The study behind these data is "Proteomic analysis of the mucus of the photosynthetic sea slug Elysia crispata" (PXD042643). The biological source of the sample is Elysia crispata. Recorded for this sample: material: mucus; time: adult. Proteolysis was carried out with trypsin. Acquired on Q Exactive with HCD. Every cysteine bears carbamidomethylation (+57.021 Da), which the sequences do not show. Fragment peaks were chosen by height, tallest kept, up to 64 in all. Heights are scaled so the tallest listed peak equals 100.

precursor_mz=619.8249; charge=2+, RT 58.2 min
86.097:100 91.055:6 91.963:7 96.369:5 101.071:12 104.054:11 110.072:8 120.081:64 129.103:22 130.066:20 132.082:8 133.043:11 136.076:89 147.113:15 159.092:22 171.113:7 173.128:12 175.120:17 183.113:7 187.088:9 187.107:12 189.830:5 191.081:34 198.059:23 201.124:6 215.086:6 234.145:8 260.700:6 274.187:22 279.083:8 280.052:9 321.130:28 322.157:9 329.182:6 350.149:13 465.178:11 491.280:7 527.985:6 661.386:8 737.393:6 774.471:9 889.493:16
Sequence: YWDLGLSAVSK 99%
Modified residues: none
Molecular formula: C58H87N13O17
Monoisotopic mass: 1237.6343 Da
Precursor mass error: +0.8 ppm
Matched intensity: 53%
Bonds covered: 6 of 10
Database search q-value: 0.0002
Protein match: UDP-N-acetylglucosamine diphosphorylase (RRG08_032595, A0AAE1CQJ9)
Protein positions: 89-99
Protein's organism: Elysia crispata
Precursor neutral mass: 1237.635 Da
Annotated peaks: 147.113 (y1), 234.145 (y2), 491.280 (y5), 661.386 (y7), 774.471 (y8), 889.493 (y9), 350.149 (b2), 465.178 (b3), 129.103 (y1-H2O), 322.157 (a2), 171.113 (internal-LG), 173.128 (internal-LS-CO), 183.113 (internal-LS-H2O), 187.107 (internal-VS), 201.124 (internal-LS), 329.182 (internal-GLSA), 86.097 (imm(L/I)), 136.076 (imm(Y)), 159.092 (imm(W))